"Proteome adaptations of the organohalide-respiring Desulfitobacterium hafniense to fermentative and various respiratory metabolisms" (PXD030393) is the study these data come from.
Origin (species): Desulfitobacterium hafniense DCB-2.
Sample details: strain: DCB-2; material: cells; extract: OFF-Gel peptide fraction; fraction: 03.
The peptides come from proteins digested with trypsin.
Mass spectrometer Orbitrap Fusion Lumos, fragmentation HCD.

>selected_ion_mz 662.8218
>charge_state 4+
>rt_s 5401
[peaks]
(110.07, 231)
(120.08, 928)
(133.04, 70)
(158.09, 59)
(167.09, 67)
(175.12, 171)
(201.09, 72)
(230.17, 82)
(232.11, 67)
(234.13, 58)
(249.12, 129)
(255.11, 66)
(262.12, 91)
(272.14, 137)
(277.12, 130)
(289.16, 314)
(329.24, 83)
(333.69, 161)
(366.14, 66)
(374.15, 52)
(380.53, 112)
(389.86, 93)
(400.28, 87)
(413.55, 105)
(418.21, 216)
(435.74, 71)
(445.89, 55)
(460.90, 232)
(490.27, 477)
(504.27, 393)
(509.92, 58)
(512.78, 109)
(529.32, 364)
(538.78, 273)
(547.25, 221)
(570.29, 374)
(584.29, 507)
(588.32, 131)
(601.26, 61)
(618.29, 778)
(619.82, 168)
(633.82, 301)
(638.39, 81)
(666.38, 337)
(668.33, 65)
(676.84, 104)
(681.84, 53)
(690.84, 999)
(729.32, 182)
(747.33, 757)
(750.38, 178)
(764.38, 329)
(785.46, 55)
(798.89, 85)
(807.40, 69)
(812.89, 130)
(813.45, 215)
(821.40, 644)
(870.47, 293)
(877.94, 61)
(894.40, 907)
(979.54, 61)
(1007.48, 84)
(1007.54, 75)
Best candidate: [TMT6plex]-VAEHFGHC[Carbamidomethyl]VNFNIFEAEENR (almost certain)
Modified residues: a TMT 6/10/11-plex tag on the N-terminus and carbamidomethylation on C8
Formula: C114[13C]4H171N32[15N]O35S
Calculated mass: 2647.2441 Da
Error: +5.3 ppm
Bond coverage: 19 of 19
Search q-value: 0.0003
Stretches of unproven order: none
Fragment annotation:
690.84: b10^2
120.08: F immonium
894.40: y7
618.29: y5
747.33: y6
821.40: b12^2
584.29: b8^2
504.27: b7^2
529.32: b3
666.38: b4
764.38: b11^2
289.16: y2
633.82: b9^2
870.47: b6
460.90: b10^3
110.07: H immonium
547.25: y4
418.21: y3
813.45: b5
729.32: y6-18
175.12: y1
333.69: b4^2
272.14: y2-17
277.12: int(FE)
812.89: b12-17^2
249.12: int(FE-28)
389.86: b8^3
262.12: int(NF)
400.28: b2
1007.48: y8
329.24: b1
230.17: intact tag
638.39: a4
1007.54: b7
201.09: int(AE)
435.74: b6^2
133.04: C(cam) immonium
601.26: y5-17
877.94: b13^2
979.54: a7
158.09: y1-17
509.92: b11^3
234.13: int(NF-28)
785.46: a5
681.84: b10-18^2
374.15: int(C[Carbamidomethyl]VN)